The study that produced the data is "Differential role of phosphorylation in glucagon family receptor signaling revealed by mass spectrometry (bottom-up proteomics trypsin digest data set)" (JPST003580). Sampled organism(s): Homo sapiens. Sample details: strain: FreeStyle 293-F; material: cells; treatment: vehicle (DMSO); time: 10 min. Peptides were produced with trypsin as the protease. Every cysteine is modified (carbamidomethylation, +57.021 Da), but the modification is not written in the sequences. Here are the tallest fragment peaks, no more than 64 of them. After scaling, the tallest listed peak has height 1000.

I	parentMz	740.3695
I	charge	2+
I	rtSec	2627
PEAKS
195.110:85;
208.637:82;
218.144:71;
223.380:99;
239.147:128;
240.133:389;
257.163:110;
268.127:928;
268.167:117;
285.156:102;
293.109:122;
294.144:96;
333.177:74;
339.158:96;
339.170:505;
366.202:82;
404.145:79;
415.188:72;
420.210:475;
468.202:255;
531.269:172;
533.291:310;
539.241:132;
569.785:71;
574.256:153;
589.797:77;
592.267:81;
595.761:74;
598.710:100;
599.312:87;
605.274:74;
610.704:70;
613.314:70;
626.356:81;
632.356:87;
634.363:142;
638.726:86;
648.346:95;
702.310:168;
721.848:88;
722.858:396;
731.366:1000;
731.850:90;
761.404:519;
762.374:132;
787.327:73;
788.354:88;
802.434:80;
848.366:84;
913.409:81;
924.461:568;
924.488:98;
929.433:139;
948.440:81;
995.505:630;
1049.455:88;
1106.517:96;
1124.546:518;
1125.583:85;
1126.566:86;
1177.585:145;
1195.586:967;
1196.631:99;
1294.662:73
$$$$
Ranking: unassigned